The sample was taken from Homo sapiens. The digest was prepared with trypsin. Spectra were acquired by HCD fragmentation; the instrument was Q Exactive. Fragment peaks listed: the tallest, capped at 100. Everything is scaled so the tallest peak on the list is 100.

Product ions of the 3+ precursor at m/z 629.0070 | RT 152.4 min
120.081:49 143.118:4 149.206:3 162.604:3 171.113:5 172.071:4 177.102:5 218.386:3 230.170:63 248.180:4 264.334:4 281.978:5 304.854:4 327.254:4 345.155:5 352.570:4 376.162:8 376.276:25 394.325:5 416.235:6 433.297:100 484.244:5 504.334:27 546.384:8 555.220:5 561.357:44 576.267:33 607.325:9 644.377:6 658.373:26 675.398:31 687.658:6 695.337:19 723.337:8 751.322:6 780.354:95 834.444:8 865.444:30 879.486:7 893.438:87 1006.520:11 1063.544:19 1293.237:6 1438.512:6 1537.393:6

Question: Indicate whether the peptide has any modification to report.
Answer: Yes, this peptide carries a TMT 6/10/11-plex tag on the N-terminus, carbamidomethylation on C3 and a TMT 6/10/11-plex tag on K14.

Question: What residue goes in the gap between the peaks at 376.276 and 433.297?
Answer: A difference of 57.021 is observed; it matches glycine (G), residue mass 57.021.

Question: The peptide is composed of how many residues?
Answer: 14 amino acid residues.

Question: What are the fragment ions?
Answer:
376.28 y1+
433.30 y2+
504.33 y3+
561.36 y4+
675.40 y5+
879.49 y7+
416.24 b2+
576.27 b3+
723.34 b4+
780.35 b5+
893.44 b6+
1006.52 b7+
1063.54 b8+
658.37 y5-NH3+
695.34 a4+
865.44 a6+
143.12 int GL-CO
171.11 int GL
172.07 int NG
376.16 int GFNG
120.08 imm(F)
230.17 intact tag

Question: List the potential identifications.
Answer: (tmt)-GEC(cam)FGLLGFNGAGK(tmt), probability 99%

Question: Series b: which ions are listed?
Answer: b2, b3, b4, b5, b6, b7 and b8.

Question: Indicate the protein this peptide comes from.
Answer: Phospholipid-transporting ATPase ABCA3 (ABCA3, Q99758), residues 1409 to 1422.

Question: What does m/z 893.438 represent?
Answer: The ion b6+ accounts for m/z 893.438: the first 6 residues (GECFGL), charge 1+.

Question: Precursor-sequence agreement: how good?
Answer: Calculation gives m/z 629.0063, hence an error of +1.2 ppm.